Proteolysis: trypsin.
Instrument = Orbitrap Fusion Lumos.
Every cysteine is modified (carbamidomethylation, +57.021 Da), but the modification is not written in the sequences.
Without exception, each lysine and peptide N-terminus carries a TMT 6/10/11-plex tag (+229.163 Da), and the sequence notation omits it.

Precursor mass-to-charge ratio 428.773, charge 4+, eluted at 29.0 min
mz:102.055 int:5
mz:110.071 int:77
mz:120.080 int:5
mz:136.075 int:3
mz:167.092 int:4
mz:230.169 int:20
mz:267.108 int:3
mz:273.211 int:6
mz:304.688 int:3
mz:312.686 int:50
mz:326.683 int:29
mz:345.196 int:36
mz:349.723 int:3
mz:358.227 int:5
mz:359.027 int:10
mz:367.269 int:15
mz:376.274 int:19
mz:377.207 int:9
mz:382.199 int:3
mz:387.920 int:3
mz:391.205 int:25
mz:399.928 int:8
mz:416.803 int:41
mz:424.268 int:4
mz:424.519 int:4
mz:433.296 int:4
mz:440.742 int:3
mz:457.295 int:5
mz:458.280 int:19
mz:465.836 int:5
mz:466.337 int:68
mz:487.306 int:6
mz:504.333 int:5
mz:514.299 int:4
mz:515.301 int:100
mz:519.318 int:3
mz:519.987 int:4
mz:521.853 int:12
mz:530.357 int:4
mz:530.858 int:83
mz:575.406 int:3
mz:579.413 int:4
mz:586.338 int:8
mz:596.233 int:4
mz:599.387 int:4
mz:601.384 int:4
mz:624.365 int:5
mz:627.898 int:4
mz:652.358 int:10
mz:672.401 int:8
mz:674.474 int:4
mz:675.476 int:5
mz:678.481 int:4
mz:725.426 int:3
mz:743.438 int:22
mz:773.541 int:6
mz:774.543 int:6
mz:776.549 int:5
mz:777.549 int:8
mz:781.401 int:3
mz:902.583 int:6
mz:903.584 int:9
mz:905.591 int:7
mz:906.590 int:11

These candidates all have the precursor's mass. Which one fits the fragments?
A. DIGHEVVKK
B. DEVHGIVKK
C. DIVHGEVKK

A. Tally of matched b and y ions: 16 for A, 5 for B and 7 for C.

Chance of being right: 99%
Peak assignments: 102.055 -> Imm-E; 110.071 -> Imm-H; 230.169 -> cleaved tag; 267.108 -> int HE; 326.683 -> b4^2; 345.196 -> b1; 367.269 -> y2^2; 376.274 -> y1; 382.199 -> b5-18^2; 391.205 -> b5^2; 399.928 -> y6^3; 416.803 -> y3^2; 424.268 -> prec-18^4; 424.519 -> prec-17^4; 440.742 -> b6^2; 458.280 -> b2; 466.337 -> y4^2; 487.306 -> a3; 515.301 -> b3; 521.853 -> y5-18^2; 530.858 -> y5^2; 599.387 -> y6^2; 624.365 -> a4; 627.898 -> y7^2; 652.358 -> b4; 781.401 -> b5